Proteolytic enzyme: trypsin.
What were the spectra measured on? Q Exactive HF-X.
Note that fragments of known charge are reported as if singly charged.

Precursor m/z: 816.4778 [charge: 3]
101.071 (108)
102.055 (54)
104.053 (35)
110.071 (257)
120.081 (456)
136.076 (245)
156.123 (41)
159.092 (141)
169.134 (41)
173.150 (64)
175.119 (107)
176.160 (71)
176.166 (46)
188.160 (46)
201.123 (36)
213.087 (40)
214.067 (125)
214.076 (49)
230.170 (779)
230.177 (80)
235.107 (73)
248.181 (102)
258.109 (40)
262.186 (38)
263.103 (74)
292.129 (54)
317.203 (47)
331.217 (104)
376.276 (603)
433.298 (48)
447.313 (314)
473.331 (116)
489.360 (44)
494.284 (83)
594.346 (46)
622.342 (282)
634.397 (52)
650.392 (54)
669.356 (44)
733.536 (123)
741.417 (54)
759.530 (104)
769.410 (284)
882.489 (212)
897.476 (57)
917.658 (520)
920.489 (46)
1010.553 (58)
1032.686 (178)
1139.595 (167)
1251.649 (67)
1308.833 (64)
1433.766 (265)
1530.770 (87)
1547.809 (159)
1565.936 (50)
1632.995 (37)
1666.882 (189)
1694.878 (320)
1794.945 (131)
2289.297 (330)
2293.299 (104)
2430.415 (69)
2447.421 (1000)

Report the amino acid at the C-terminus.
The residue is lysine (K).

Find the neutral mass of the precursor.
2446.412 Da, which is the difference m/z − 1.00728 multiplied by 3.

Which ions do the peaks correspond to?
376.276 [y_1] | 733.536 [y_2] | 917.658 [y_4] | 1032.686 [y_5] | 1308.833 [y_7] | 1565.936 [y_9] | 331.217 [b_1] | 494.284 [b_2] | 622.342 [b_3] | 769.410 [b_4] | 882.489 [b_5] | 1010.553 [b_6] | 1139.595 [b_7] | 1530.770 [b_10] | 594.346 [a_3] | 741.417 [a_4] | 2447.421 [precursor] | 101.071 [imm. Q] | 102.055 [imm. E] | 120.081 [imm. F] | 136.076 [imm. Y] | 230.170 [tag ion]

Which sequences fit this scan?
* (tmt)-TYQFLQEYLDAIK(tmt)K(tmt) (confidence 0.99)